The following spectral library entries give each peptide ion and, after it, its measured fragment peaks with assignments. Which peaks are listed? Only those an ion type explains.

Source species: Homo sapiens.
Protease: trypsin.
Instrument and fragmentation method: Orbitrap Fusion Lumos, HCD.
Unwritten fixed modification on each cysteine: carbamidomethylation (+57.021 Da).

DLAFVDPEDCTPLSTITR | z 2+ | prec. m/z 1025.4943
<peaks>
120.081 [7.3%] = imm(F)
175.119 [7.6%] = y1
191.117 [7.4%] = int AF-CO
201.123 [16.3%] = a2
219.112 [8.9%] = int AF
219.149 [5.3%] = int FV-CO
229.118 [35.7%] = b2
247.144 [3.9%] = int FV
276.167 [4.7%] = y2
300.155 [80.4%] = b3
342.129 [6.5%] = int DPE
362.171 [15.6%] = int FVD
389.251 [4.8%] = y3
419.229 [7.1%] = a4
433.208 [7.8%] = int AFVD
447.223 [33.0%] = b4
457.156 [3.8%] = int DPED
490.297 [6.0%] = y4
546.292 [7.4%] = b5
577.329 [9.2%] = y5
695.337 [18.0%] = y12^2
695.838 [20.9%] = y12^2 13C
787.466 [32.1%] = y7
888.513 [9.7%] = y8
1048.543 [20.7%] = y9
1163.570 [15.7%] = y10
1292.610 [7.4%] = y11
1371.650 [3.9%] = y12-H2O
1372.653 [3.9%] = y12-H2O 13C
1389.666 [100.0%] = y12
1504.692 [48.5%] = y13
1505.694 [56.6%] = y13 13C
1603.757 [14.2%] = y14
1604.762 [20.0%] = y14 13C
</peaks>
Match probability: 99%

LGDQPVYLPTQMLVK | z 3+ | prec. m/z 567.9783
<peaks>
136.075 [38.2%] = imm(Y)
147.112 [5.1%] = y1
169.133 [6.1%] = int PV-CO
171.112 [6.2%] = b2
197.128 [6.1%] = int PV
309.155 [4.2%] = int PTQ-H2O
327.166 [10.3%] = int PTQ
359.265 [4.1%] = y3
360.191 [10.0%] = int PVY
408.736 [40.2%] = y7^2
414.198 [13.7%] = b4
458.207 [10.5%] = int PTQM
473.275 [6.2%] = y4-NH3
490.306 [5.7%] = y4
511.250 [7.5%] = b5
571.291 [15.8%] = int PTQML
610.319 [25.8%] = b6
618.363 [7.7%] = y5
670.359 [9.8%] = int PTQMLV
719.411 [16.3%] = y6
755.374 [5.8%] = b7-H2O
773.383 [30.2%] = b7
798.454 [13.1%] = y7-H2O
816.465 [100.0%] = y7
886.469 [4.3%] = b8
929.548 [7.9%] = y8
1092.611 [11.4%] = y9
</peaks>
Match probability: 99%

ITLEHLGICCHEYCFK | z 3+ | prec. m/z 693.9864
<peaks>
110.071 [30.6%] = imm(H)
120.081 [15.4%] = imm(F)
129.102 [20.1%] = y1-H2O
130.086 [14.9%] = y1-NH3
147.113 [27.2%] = y1
187.144 [67.8%] = a2
197.128 [28.1%] = b2-H2O
215.139 [56.6%] = b2
251.150 [26.8%] = int HL
267.109 [18.3%] = int EH
294.181 [21.8%] = y2
310.212 [26.0%] = b3-H2O
380.193 [31.5%] = int LEH
454.212 [23.0%] = y3
594.324 [29.0%] = b5
602.222 [27.6%] = y8^2
617.275 [42.6%] = y4
622.609 [44.4%] = y14^3
656.291 [65.5%] = y15^3
687.275 [61.2%] = y10^2
707.408 [15.6%] = b6
743.817 [60.5%] = y11^2
746.316 [28.9%] = y5
812.346 [100.0%] = y12^2
867.862 [23.9%] = y13-H2O^2
876.867 [42.7%] = y13^2
883.378 [26.9%] = y6
933.409 [71.1%] = y14^2
983.933 [55.1%] = y15^2
1043.406 [16.3%] = y7
1203.434 [27.1%] = y8
1373.540 [50.2%] = y10
1486.627 [16.3%] = y11
</peaks>
Match probability: 99%